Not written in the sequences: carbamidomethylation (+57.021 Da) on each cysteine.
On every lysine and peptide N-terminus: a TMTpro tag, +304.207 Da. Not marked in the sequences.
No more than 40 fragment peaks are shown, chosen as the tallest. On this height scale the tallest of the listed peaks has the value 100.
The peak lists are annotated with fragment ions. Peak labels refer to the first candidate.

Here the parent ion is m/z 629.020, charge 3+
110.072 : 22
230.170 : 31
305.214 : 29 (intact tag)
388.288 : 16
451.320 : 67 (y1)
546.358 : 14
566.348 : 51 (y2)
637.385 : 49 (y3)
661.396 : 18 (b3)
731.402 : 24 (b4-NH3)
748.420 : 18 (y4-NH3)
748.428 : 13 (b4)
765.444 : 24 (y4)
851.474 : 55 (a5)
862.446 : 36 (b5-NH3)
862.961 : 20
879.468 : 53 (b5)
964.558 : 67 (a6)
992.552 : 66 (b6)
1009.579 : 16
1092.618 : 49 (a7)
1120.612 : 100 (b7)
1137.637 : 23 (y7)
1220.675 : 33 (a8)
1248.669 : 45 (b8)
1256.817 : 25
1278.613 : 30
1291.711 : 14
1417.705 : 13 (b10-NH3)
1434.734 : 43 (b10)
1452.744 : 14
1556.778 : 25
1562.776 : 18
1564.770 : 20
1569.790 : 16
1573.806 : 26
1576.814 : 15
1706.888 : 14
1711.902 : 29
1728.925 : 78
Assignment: RAESMLQQADK
Confidence in the match: 0.99
Modifications: only the fixed ones
Formula: C67[13C]14H139N19[15N]4O25S
Matched intensity: 67%
Backbone bonds with an ion: 8 of 10
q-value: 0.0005
Protein match: Plastin-3 (PLS3, P13797)
Location: 336-346
Taxon: Homo sapiens
Measured neutral mass: 1884.038 Da
Residues whose order the peaks leave open: R1-E3

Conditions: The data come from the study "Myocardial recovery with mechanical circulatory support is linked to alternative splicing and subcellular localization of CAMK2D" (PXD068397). Sample organism: Homo sapiens. Digestion: trypsin. Recorded on Q Exactive HF-X. Multiply charged fragments may be listed at their singly charged m/z, since the data were charge-deconvoluted.